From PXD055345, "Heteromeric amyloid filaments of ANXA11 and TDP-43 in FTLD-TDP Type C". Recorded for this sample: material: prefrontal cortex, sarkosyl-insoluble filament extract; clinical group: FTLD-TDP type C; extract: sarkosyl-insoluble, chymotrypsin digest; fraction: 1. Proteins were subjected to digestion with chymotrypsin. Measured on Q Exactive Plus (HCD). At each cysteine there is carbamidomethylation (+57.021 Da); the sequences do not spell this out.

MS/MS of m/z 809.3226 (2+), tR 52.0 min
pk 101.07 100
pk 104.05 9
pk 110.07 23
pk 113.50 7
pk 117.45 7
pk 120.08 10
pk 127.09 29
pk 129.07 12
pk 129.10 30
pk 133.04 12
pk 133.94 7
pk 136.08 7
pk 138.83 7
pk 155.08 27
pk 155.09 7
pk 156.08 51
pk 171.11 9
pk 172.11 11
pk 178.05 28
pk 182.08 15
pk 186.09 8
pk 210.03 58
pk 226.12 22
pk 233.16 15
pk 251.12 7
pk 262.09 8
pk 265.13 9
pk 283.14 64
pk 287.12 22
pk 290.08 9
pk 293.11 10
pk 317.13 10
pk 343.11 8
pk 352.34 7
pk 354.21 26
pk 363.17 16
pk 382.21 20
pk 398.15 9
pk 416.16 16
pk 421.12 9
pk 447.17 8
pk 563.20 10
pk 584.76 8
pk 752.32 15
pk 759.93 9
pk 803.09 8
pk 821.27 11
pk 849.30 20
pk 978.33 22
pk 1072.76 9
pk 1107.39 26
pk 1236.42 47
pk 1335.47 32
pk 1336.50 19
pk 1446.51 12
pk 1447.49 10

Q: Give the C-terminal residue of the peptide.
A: H = histidine.

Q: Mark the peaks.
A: 156.08 -> y1 +H, 287.12 -> y2 +M, 416.16 -> y3 +E, 849.30 -> y6 +CCL, 978.33 -> y7 +E, 1107.39 -> y8 +E, 1236.42 -> y9 +E, 1335.47 -> y10 +V, 155.08 -> b2 +GP, 283.14 -> b3 +Q, 382.21 -> b4 +V, 398.15 -> y3-H2O, 1446.51 -> y11-NH3, 265.13 -> b3-H2O, 127.09 -> a2, 354.21 -> a4, 226.12 -> PQ internal, 290.08 -> EC internal, 563.20 -> ECCL internal, 101.07 -> immonium Q, 104.05 -> immonium M, 110.07 -> immonium H, 133.04 -> immonium C(cam)

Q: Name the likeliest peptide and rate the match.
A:
1) GPQVEEECCLEMH - near certain, 99%

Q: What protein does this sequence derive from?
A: Protein-arginine deiminase type-2 (PADI2, Q9Y2J8), residues 605 to 617.